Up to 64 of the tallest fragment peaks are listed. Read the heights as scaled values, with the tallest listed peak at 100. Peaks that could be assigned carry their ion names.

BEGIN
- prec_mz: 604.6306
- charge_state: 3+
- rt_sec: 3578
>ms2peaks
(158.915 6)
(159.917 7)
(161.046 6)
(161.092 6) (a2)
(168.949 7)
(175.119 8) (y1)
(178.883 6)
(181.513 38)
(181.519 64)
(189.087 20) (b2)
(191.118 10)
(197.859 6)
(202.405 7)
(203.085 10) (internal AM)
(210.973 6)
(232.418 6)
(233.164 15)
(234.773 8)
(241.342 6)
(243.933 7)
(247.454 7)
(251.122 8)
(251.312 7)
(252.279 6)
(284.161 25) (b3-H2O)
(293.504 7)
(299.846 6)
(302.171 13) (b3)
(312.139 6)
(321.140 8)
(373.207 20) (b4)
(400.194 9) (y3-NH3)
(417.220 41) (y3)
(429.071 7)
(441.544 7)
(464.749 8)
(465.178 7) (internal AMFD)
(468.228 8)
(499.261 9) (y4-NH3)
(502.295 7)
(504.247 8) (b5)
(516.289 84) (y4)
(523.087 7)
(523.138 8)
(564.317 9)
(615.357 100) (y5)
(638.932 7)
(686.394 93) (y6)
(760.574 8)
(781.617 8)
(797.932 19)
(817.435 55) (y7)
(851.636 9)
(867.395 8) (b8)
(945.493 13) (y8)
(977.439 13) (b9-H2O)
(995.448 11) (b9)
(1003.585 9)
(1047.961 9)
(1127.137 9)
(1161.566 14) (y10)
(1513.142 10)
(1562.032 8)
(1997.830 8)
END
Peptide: STLAMFDTQMAVVNQR
Posterior probability: 0.99
Also possible: n/a
Mods: none; Molecular formula: C76H126N22O25S2; Mass error: -0.3 ppm; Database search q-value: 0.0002; Protein's organism: Chlamydomonas reinhardtii; Precursor neutral mass: 1810.870 Da

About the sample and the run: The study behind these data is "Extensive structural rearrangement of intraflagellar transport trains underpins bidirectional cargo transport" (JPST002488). The biological material was derived from Chlamydomonas reinhardtii. The sample: strain: CC-4422 (dhc1b-3, mt+); genotype: dhc1b-3 temperature-sensitive dynein-2 heavy chain mutant; material: cilia; treatment: 34 °C for 10 hours, in situ DSSO cross-linking; medium: Tris-acetate-phosphate (TAP); extract: DSSO cross-linked peptides, size exclusion chromatography fraction; fraction: SEC C4. Digested with trypsin. The experiment used Orbitrap Eclipse as its mass spectrometer.